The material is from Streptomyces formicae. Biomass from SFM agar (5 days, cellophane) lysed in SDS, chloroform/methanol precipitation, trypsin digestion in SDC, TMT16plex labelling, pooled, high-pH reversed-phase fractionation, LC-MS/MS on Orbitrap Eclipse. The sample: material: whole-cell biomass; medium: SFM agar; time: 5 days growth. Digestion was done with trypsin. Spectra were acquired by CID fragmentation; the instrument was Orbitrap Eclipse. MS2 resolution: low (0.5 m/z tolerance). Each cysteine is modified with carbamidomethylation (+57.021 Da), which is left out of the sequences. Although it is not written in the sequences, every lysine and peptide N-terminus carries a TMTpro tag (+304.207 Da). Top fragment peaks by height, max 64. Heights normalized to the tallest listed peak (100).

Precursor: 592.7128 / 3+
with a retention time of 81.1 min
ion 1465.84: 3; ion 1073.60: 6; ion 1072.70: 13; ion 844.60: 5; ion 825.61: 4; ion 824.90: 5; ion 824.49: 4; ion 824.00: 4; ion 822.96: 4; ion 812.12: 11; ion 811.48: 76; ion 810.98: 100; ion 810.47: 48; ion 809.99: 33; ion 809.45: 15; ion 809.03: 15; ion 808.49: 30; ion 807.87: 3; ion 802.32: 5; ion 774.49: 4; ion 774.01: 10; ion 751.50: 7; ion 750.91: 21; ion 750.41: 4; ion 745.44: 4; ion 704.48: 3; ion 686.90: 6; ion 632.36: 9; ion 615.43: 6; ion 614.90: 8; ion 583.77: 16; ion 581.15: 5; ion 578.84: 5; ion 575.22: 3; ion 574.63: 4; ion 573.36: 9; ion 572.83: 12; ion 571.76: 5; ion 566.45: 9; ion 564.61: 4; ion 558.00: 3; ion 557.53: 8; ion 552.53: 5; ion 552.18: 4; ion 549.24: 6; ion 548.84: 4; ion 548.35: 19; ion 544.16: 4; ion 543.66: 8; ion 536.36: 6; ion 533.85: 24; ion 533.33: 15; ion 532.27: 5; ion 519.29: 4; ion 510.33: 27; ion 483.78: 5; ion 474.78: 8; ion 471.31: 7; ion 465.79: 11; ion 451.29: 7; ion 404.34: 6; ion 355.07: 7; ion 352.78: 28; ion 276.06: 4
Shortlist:
* VVELVLDRPK 90%
Chemical formula: C69[13C]14H144N16[15N]4O21
Precursor error: -0.0 ppm
Matched intensity: 17%
Cleavages seen: 7 of 9
From protein: enoyl-CoA hydratase (KY5_5065, A0A291QF48)
Location: 19-28
Organism: Streptomyces formicae
Cleavage: one end was not made by the enzyme
Residues whose order the peaks leave open: V2-E3, L6-D7
Assignments:
m/z 352.78: y3(2+)
m/z 404.34: b1
m/z 451.29: y1
m/z 548.35: y2
m/z 572.83: y7(2+)
m/z 614.90: b8(2+)
m/z 632.36: b3
m/z 686.90: y9(2+)
m/z 704.48: y3
m/z 745.44: b4
m/z 844.60: b5
m/z 1072.70: b7
m/z 1073.60: b7 iso1